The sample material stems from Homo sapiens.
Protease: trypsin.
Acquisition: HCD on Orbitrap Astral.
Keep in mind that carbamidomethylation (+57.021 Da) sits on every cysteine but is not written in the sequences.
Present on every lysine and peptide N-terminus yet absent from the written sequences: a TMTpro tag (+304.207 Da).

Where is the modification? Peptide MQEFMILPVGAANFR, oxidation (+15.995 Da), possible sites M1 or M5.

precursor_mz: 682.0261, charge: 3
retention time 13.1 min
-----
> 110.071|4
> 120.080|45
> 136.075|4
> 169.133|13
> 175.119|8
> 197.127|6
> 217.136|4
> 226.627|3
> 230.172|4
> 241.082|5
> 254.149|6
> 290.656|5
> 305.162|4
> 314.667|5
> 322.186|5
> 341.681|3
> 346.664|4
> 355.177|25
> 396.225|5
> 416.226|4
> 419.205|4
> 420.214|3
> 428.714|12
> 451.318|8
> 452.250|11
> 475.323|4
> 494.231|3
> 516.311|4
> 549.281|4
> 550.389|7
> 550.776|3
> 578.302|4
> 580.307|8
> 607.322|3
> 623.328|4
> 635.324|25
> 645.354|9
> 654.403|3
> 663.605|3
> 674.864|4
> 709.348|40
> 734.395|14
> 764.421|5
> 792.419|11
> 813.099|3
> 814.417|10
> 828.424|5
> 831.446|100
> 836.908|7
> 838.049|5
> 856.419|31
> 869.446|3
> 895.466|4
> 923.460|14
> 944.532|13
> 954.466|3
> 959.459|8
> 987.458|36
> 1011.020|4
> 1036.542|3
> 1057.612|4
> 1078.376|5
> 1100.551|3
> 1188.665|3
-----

Ion(s) b1 at 452.250, b3 at 709.348 and b4 at 856.419: match for M1, no match for M5. The position is M1, as in M(+15.99)QEFMILPVGAANFR.

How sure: very high
Labelled peaks: y8 at 831.446, imm F at 120.080, b3 at 709.348, b5 at 987.458, b4 at 856.419, y6 at 635.324, b5-CH4SO at 923.460, y7 at 734.395, int(PV-CO) at 169.133, y9 at 944.532, b1 at 452.250, b4-CH4SO at 792.419, y8-NH3 at 814.417, b3-CH4SO at 645.354, y1 at 175.119, b2 at 580.307, a5 at 959.459, int(PV) at 197.127, int(PVG) at 254.149, a4 at 828.424, int(PVGAA) at 396.225, y2 at 322.186, y10 at 1057.612, y2-NH3 at 305.162, y5 at 578.302, y3-NH3 at 419.205, b2-CH4SO at 516.311, y8(2+) at 416.226, b6 at 1100.551, y11 at 1188.665, b6-CH4SO at 1036.542